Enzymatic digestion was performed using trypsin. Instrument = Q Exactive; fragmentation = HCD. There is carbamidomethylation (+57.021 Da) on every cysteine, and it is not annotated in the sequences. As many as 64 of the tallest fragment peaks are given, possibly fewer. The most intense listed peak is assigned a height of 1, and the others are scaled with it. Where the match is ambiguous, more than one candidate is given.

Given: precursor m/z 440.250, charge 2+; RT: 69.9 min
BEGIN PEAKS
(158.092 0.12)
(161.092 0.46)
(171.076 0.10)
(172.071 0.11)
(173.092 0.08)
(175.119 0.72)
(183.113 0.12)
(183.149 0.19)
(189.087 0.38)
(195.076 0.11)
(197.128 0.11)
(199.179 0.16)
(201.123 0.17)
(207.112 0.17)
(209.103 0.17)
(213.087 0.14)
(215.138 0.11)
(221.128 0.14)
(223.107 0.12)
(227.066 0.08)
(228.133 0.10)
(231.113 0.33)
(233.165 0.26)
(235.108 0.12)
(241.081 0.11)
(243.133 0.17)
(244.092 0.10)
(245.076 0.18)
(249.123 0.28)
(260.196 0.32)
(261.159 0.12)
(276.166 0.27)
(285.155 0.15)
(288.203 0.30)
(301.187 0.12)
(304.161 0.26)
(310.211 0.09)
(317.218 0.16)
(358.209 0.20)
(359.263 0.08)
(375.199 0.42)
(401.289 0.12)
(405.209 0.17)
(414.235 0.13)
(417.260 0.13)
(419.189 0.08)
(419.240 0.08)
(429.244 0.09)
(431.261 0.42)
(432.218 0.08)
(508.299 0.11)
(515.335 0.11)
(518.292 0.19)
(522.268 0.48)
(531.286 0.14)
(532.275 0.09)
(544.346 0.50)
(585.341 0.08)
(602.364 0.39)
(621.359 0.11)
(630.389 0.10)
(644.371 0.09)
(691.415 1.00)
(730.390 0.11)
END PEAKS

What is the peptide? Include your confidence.
- STFINGLK [0.99]

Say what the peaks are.
260.196	y2 +LK
317.218	y3 +G
431.261	y4 +N
544.346	y5 +I
691.415	y6 +F
189.087	b2 +ST
414.235	y4-NH3
171.076	b2-H2O
161.092	a2
285.155	int ING

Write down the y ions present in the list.
y2, y3, y4, y5 and y6.

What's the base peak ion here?
m/z 691.415 is y6: the last 6 residues (FINGLK), charge 1+.

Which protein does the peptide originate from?
Large ribosomal subunit protein bL20 (rplT, O67086), residues 75 to 82.